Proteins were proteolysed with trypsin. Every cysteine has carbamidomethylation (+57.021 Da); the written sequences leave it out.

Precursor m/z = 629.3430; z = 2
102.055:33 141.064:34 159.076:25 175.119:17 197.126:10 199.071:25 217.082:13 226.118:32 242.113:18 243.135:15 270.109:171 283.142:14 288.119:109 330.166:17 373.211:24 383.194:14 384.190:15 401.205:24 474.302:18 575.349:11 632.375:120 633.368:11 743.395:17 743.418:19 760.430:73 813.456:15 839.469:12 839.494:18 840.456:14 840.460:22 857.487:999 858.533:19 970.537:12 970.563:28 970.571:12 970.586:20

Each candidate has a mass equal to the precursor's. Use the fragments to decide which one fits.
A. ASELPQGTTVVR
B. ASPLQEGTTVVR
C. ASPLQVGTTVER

ASELPQGTTVVR, option A. Ion types: b and y; matched: 10 for A, 5 for B and 2 for C.

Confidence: 99%
Labelled peaks: 102.06 imm E; 141.06 b2-H2O; 159.08 b2; 175.12 y1; 199.07 internal SE-H2O; 217.08 internal SE; 226.12 internal PQ; 243.14 internal EL; 270.11 b3-H2O; 283.14 internal PQG; 288.12 b3; 330.17 internal SEL; 373.21 a4; 383.19 b4-H2O; 384.19 internal PQGT; 401.21 b4; 474.30 y4; 575.35 y5; 632.38 y6; 743.40 y7-NH3; 760.43 y7; 839.47 y8-H2O; 840.46 y8-NH3; 857.49 y8; 970.57 y9